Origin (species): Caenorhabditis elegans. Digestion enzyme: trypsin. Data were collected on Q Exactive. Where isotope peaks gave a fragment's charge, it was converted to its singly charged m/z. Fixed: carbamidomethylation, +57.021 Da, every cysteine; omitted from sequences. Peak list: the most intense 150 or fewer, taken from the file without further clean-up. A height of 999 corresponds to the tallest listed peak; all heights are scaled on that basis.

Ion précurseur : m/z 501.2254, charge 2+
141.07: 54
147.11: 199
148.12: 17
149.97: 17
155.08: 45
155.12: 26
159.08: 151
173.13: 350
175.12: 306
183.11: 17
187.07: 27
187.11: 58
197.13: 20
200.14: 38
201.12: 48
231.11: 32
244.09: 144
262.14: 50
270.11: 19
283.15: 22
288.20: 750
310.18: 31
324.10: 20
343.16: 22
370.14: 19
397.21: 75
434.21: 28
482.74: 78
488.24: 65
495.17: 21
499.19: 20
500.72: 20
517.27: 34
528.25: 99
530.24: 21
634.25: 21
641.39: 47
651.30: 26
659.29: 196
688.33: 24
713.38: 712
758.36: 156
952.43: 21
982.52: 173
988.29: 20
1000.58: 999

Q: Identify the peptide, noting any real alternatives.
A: GGEVMMSYK
Certainty: 99%

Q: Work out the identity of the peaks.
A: 147.11 -> y1, 310.18 -> y2, 397.21 -> y3, 528.25 -> y4, 659.29 -> y5, 758.36 -> y6, 244.09 -> b3, 343.16 -> b4, 148.12 -> y1+i

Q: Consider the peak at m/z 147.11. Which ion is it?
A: The peak at m/z 147.11 belongs to y1, i.e. the last residue (K), charge 1+.

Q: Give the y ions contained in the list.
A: y1, y2, y3, y4, y5 and y6.

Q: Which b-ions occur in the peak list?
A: b3 and b4.